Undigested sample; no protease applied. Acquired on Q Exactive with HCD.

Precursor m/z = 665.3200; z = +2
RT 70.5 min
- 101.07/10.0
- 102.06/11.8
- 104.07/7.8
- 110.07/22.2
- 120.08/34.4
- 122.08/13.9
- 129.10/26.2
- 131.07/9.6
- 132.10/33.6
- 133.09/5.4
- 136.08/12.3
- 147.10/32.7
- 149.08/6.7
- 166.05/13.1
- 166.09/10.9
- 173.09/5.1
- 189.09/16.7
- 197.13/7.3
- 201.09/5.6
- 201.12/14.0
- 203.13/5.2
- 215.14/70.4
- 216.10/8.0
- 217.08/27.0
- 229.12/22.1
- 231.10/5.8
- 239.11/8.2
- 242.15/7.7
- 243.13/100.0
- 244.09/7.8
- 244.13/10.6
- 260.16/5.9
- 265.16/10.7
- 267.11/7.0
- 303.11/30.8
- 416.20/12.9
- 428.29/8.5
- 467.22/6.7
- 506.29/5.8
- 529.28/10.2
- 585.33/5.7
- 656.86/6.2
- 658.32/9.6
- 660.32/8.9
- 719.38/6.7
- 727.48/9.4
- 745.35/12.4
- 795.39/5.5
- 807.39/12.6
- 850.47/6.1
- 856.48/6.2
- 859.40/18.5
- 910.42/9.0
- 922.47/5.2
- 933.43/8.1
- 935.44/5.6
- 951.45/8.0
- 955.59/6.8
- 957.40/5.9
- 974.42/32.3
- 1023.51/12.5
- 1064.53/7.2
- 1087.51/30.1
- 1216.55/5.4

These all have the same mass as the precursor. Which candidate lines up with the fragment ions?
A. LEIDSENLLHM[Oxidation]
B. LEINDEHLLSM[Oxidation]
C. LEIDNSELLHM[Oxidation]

Answer: C
Counting the matched b and y ions gives 9 for A, 6 for B and 11 for C.

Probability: 0.99
Annotation:
m/z 102.06: Imm-E
m/z 110.07: Imm-H
m/z 166.05: y1
m/z 189.09: int SE-CO
m/z 201.12: int ID-CO
m/z 215.14: a2
m/z 217.08: int SE
m/z 229.12: int ID
m/z 239.11: y2-CH4SO
m/z 243.13: b2
m/z 303.11: y2
m/z 416.20: y3
m/z 529.28: y4
m/z 658.32: y5
m/z 745.35: y6
m/z 795.39: y7-CH4SO
m/z 859.40: y7
m/z 910.42: y8-CH4SO
m/z 957.40: y8-NH3
m/z 974.42: y8
m/z 1023.51: y9-CH4SO
m/z 1087.51: y9
m/z 1216.55: y10